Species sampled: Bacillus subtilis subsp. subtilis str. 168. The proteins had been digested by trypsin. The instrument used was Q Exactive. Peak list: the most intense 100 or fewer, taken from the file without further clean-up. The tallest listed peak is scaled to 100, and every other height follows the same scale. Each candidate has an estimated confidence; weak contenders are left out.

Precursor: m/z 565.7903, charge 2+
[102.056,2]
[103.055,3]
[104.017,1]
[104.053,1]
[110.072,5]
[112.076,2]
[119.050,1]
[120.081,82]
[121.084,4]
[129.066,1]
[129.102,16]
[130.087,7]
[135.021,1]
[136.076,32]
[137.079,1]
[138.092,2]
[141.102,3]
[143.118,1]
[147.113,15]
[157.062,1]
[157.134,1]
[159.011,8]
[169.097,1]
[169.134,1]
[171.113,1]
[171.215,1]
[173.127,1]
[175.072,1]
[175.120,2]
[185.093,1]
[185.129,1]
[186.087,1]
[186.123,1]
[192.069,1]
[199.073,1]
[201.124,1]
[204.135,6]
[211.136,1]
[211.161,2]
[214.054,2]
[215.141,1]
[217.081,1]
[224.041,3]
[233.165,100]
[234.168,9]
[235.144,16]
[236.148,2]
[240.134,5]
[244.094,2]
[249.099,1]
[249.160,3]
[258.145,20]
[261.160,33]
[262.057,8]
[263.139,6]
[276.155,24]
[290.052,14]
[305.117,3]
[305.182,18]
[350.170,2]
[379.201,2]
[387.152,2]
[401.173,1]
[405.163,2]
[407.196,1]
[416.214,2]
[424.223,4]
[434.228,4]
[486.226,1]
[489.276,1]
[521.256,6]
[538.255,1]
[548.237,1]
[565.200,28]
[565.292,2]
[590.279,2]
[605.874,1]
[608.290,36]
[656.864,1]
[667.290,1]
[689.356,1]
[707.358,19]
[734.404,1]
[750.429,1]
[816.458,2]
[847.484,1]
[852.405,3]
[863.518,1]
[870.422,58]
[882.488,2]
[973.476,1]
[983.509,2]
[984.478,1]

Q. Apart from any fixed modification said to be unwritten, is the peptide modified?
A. The answer is no.

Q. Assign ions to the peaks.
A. 147.113 is y1; 204.135 is y2; 305.182 is y3; 434.228 is y4; 521.256 is y5; 608.290 is y6; 707.358 is y7; 870.422 is y8; 983.509 is y9; 261.160 is b2; 424.223 is b3; 984.478 is b9; 129.102 is y1-H2O; 130.087 is y1-NH3; 186.123 is y2-H2O; 416.214 is y4-H2O; 590.279 is y6-H2O; 852.405 is y8-H2O; 233.165 is a2; 157.062 is int. SS-H2O; 175.072 is int. SS; 199.073 is int. SE-H2O; 217.081 is int. SE; 235.144 is int. YV-CO; 263.139 is int. YV; 350.170 is int. YVS; 405.163 is int. SSET; 102.056 is immonium E; 120.081 is immonium F; 136.076 is immonium Y; 121.084 is immonium F iso1; 137.079 is immonium Y iso1; 234.168 is a2 iso1; 236.148 is int. YV-CO iso1

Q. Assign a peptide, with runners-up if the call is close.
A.
- FIYVSSETGK - 99%

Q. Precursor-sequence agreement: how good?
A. Error +0.4 ppm vs. calculated m/z 565.7900.

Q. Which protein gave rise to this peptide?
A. Putative NAD(P)H nitroreductase YfhC (yfhC, O31571), residues 57 to 66.

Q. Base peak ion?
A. The peak at m/z 233.165 comes from a2, that is, the first 2 residues (FI), charge 1+, minus CO.